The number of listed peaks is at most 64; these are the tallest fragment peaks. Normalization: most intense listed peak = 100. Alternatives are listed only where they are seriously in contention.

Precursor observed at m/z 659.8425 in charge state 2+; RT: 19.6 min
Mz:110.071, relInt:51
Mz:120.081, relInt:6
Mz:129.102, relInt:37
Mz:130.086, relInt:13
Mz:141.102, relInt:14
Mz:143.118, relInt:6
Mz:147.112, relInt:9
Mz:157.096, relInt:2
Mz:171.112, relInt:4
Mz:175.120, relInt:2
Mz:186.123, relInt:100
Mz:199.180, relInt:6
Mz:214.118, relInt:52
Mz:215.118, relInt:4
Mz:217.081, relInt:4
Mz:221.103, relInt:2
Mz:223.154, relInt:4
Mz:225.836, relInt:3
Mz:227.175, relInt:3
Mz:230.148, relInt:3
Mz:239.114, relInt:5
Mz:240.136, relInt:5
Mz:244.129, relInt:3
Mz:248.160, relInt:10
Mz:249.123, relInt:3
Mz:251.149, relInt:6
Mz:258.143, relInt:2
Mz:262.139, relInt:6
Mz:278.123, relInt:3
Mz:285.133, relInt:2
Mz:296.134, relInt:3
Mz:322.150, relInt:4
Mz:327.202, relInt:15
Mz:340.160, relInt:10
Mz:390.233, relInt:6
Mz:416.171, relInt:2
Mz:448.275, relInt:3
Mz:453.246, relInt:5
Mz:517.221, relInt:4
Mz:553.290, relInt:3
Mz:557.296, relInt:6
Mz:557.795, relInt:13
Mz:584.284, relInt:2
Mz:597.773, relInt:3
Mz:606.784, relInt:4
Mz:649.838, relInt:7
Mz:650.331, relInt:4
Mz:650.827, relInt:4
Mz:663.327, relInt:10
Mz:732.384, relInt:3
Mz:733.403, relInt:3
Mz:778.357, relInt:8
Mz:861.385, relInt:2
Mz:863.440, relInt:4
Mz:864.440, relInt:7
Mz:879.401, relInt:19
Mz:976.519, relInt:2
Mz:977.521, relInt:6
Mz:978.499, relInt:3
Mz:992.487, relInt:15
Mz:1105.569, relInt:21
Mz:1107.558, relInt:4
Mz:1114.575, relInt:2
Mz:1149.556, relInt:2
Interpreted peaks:
147.112,y1
262.139,y2
390.233,y3
663.327,y6
778.357,y7
879.401,y8
992.487,y9
1105.569,y10
553.290,y10^2
214.118,b2
327.202,b3
129.102,y1-18
130.086,y1-17
244.129,y2-18
861.385,y8-18
186.123,a2
199.180,internal IL-28
217.081,internal TD
227.175,internal IL
230.148,internal EK-28
240.136,internal EK-18
258.143,internal EK
Proposed peptide: [Carbamyl]-GILLTDGSEKDK
Confidence: favoured

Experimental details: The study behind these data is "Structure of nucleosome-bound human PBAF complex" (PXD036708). Organism(s): Homo sapiens. The sample: strain: Expi293F; material: purified recombinant PBAF complex bound to acetylated nucleosome; treatment: DSS cross-linking with ADP-BeF3. Protein cleavage by trypsin. Tandem mass spectra were obtained on Q Exactive by means of HCD fragmentation.